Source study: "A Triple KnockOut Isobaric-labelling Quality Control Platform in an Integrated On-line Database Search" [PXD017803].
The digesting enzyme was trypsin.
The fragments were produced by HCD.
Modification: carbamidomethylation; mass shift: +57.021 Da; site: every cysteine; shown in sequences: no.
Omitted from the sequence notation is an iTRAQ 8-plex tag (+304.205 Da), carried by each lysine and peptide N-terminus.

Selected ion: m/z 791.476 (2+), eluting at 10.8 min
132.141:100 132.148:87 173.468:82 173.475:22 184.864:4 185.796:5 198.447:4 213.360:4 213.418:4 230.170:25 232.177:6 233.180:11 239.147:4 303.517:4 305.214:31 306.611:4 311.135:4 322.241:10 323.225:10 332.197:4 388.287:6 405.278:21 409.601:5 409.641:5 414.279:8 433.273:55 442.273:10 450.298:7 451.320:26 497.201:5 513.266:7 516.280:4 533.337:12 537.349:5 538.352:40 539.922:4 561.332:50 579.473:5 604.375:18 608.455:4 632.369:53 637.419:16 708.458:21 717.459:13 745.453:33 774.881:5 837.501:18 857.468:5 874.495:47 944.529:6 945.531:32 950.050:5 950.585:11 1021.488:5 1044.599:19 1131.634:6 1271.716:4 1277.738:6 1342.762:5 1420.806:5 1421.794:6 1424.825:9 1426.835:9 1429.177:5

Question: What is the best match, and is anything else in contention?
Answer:
1. QQALEAVSK | almost certain

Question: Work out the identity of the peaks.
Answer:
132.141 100 ?
132.148 87 ?
173.468 82 ?
173.475 22 ?
184.864 4 ?
185.796 5 ?
198.447 4 ?
213.360 4 ?
213.418 4 ?
230.170 25 ?
232.177 6 ?
233.180 11 ?
239.147 4 ?
303.517 4 ?
305.214 31 cleaved tag
306.611 4 ?
311.135 4 ?
322.241 10 ?
323.225 10 ?
332.197 4 ?
388.287 6 ?
405.278 21 a1
409.601 5 ?
409.641 5 ?
414.279 8 ?
433.273 55 b1
442.273 10 ?
450.298 7 ?
451.320 26 y1
497.201 5 ?
513.266 7 ?
516.280 4 ?
533.337 12 a2
537.349 5 ?
538.352 40 y2
539.922 4 ?
561.332 50 b2
579.473 5 ?
604.375 18 a3
608.455 4 ?
632.369 53 b3
637.419 16 y3
708.458 21 y4
717.459 13 a4
745.453 33 b4
774.881 5 ?
837.501 18 y5
857.468 5 b5-17
874.495 47 b5
944.529 6 ?
945.531 32 b6
950.050 5 ?
950.585 11 y6
1021.488 5 ?
1044.599 19 b7
1131.634 6 b8
1271.716 4 ?
1277.738 6 ?
1342.762 5 ?
1420.806 5 ?
1421.794 6 ?
1424.825 9 ?
1426.835 9 ?
1429.177 5 ?

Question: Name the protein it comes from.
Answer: Fimbrin (SAC6, P32599), residues 39 to 47.

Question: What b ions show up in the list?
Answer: b1, b2, b3, b4, b5, b6, b7 and b8.

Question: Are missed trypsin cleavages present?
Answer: Count: 0.